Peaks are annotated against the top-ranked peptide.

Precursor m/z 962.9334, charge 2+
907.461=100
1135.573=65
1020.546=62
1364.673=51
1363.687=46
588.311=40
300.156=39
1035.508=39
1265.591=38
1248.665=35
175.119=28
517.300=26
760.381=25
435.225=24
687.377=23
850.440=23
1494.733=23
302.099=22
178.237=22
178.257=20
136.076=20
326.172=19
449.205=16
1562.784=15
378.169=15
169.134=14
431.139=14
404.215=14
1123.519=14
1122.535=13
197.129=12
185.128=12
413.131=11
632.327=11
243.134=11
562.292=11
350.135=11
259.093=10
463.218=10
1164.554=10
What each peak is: 175.12 = y1+ | 588.31 = y5+ | 687.38 = y6+ | 850.44 = y7+ | 907.46 = y8+ | 1020.55 = y9+ | 1135.57 = y10+ | 1248.67 = y11+ | 1363.69 = y12+ | 1494.73 = y13+ | 302.10 = b3+ | 431.14 = b4+ | 413.13 = b4-H2O+ | 259.09 = int(EE) | 449.21 = int(DLGY) | 136.08 = Y immonium
Candidate: DGEEMDLDLGYVGQVER
How sure: 99%
PTMs: none
Matched intensity: 53%
Bonds covered: 11 of 16
Order taken from the database: D1-E3, G13-E16

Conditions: The origin of the sample is Moorella thermoacetica ATCC 39073. Protease: trypsin. Mass spectrometer: Orbitrap Fusion Lumos. Fragmentation method: HCD.